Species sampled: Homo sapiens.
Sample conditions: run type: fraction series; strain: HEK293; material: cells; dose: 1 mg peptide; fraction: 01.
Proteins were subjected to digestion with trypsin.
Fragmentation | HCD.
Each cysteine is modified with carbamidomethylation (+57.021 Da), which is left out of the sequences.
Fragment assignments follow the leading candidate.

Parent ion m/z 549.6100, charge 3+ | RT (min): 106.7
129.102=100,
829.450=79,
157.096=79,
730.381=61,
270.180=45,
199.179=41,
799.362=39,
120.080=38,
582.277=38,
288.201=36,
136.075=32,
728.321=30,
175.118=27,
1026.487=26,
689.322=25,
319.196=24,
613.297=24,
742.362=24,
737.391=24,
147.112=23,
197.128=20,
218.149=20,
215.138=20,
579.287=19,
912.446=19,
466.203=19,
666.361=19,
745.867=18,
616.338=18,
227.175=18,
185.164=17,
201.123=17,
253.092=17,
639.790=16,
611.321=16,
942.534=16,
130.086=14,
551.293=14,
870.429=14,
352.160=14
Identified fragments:
129.102: a1
130.086: y1-17
136.075: Y immonium
147.112: y1
157.096: b1
201.123: y2-17
218.149: y2
253.092: int DH
270.180: b2
319.196: y3
352.160: int VDH
466.203: int VDHN
582.277: y10(2+)
613.297: y5
639.790: y11(2+)
689.322: y12(2+)
728.321: y6
745.867: y13(2+)
799.362: y7
912.446: y8
1026.487: y9
Candidate sequences:
#1 (+43.01)-LIVDHNIADYMTAK, very high, 99%
Modified residues: carbamylation on the N-terminus; Calculated monoisotopic mass: 1645.8134 Da; Precursor mass error: -3.2 ppm; Matched intensity: 55%; Bonds covered: 12 of 13; Protein match: Pre-mRNA-processing-splicing factor 8 (PRPF8, Q6P2Q9); Position in protein: 999-1012; Residues whose order the peaks leave open: Y10-M11